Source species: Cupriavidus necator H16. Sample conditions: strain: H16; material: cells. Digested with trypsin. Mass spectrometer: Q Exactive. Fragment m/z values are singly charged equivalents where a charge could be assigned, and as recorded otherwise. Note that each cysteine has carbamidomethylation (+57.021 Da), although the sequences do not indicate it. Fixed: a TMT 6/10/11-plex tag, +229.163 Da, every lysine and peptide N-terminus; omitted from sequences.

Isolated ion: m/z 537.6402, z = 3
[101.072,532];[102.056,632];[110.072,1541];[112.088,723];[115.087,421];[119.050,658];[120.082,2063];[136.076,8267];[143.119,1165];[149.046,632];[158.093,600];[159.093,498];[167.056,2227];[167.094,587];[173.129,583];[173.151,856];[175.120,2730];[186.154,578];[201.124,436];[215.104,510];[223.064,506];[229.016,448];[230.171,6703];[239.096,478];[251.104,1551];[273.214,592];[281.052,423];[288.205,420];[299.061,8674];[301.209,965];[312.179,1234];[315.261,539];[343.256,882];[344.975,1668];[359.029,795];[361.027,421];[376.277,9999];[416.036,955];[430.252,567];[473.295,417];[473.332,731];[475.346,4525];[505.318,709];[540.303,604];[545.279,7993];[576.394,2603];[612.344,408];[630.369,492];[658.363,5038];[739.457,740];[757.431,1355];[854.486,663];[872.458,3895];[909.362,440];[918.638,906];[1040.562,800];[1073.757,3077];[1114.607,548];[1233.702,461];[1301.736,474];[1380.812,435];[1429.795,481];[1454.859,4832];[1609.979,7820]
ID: AEDIVDYTVK
Conf.: firm, 99%
Modified residues: only the fixed ones
Monoisotopic mass: 1609.8969 Da
Error: +1.2 ppm
Intensity explained: 49%
Protein match: Periplasmic serine protease (ClpP class) (H16_A2575, Q0K8L3)
Protein's organism: Cupriavidus necator
Ions assigned: {"376.277": "y1", "475.346": "y2", "576.394": "y3", "739.457": "y4", "854.486": "y5", "301.209": "b1", "430.252": "b2", "545.279": "b3", "658.363": "b4", "757.431": "b5", "872.458": "b6", "273.214": "a1", "630.369": "a4", "173.129": "internal TV-CO", "201.124": "internal TV", "215.104": "internal VD", "102.056": "imm. E", "136.076": "imm. Y", "230.171": "cleaved tag"}